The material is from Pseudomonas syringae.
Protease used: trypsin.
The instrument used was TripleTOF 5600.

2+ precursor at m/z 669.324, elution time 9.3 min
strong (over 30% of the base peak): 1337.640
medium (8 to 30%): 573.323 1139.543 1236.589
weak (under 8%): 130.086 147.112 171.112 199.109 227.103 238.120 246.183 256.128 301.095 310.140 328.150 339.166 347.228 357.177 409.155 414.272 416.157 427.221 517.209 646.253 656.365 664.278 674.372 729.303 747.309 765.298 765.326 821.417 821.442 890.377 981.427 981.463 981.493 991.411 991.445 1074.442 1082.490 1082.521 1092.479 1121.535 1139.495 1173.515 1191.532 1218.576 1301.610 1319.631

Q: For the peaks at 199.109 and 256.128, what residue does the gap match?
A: Between the peaks lies a gap of 57.019, matching glycine (G), for which the residue mass is 57.021.

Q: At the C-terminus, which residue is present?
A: K, lysine.

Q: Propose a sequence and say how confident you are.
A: TPGTC(cam)FTPETVK
Chance of being right: 99%

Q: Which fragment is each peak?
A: y1 147.112, y2 246.183, y3 347.228, y5 573.323, y6 674.372, y7 821.442, y8 981.463, y9 1082.521, y10 1139.543, y11 1236.589, b2 199.109, b3 256.128, b4 357.177, b5 517.209, b6 664.278, b7 765.326, b9 991.411, b10 1092.479, b11 1191.532, y1-NH3 130.086, y6-H2O 656.365, y10-H2O 1121.535, y11-H2O 1218.576, b3-H2O 238.120, b4-H2O 339.166, b7-H2O 747.309, b10-H2O 1074.442, b11-H2O 1173.515, a2 171.112, precursor 1337.640, PE internal 227.103, TPE-H2O internal 310.140, TPE internal 328.150, TC(cam)F internal 409.155, PGTC(cam) internal 416.157, PETV internal 427.221

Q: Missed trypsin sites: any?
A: The peptide contains none.

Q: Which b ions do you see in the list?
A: b2, b3, b4, b5, b6, b7, b9, b10 and b11.